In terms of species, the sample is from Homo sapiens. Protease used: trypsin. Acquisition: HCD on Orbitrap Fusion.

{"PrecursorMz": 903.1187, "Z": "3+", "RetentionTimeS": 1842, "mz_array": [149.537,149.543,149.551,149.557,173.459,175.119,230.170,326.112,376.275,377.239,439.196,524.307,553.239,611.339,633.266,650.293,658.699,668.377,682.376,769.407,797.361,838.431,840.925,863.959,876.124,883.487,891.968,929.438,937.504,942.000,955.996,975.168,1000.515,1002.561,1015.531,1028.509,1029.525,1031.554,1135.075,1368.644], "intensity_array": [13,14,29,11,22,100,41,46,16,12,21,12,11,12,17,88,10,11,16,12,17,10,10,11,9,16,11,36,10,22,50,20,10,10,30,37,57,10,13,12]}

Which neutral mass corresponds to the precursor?
Multiplying (m/z − 1.00728) by 3 gives a neutral mass of 2706.334 Da.

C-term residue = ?
The residue is arginine (R).

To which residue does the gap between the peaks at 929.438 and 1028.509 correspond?
The residue mass of valine (V) is 99.068, which matches the gap of 99.071.

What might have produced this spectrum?
(+229.16)-FFSASC(+57.02)VPGADK(+229.16)GQFPNLC(+47.98)R (prob. 0.90)

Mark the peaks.
y1 175.119, y2 326.112, y3 439.196, y4 553.239, y5 650.293, y6 797.361, b1 377.239, b2 524.307, b3 611.339, b4 682.376, b5 769.407, b6 929.438, b7 1028.509, b11 1368.644, b13^2+ 891.968, b14^2+ 955.996, b15^2+ 1029.525, b17^2+ 1135.075, y5-NH3 633.266, a7 1000.515, cleaved tag 230.170

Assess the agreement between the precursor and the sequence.
m/z (calc) = 903.1173; error = +1.6 ppm.